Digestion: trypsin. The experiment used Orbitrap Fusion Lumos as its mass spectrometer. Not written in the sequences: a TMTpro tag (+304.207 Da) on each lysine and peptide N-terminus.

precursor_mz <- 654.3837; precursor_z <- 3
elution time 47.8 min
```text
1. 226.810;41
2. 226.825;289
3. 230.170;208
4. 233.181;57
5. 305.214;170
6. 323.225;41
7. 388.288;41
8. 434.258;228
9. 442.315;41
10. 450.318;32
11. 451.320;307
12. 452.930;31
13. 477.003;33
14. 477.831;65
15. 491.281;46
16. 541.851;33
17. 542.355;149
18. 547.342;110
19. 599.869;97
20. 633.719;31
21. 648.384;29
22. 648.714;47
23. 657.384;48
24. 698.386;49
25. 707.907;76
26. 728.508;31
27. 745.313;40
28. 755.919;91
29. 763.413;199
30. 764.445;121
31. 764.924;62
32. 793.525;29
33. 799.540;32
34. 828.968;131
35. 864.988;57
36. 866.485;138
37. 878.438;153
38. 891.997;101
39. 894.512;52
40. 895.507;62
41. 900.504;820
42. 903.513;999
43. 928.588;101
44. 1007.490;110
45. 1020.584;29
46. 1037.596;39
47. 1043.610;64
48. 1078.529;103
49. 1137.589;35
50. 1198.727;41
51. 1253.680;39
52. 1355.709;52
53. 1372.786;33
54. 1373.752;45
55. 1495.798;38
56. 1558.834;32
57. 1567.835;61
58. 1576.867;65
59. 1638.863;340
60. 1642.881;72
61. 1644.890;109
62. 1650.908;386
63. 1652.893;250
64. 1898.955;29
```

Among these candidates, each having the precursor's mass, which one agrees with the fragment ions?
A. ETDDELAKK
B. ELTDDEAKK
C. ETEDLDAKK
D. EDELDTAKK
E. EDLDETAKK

(B)

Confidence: 99%
Fragment assignments:
451.320: y1
434.258: b1
763.413: b4
305.214: cleaved tag
878.438: b5
542.355: y4^2
764.445: y8^2
1007.490: b6
547.342: b2
1078.529: b7
599.869: y5^2
755.919: b8^2
707.907: y7^2
477.831: y3^2
657.384: y6^2
648.714: prec-17^3
442.315: y2^2
1198.727: y5
648.384: b3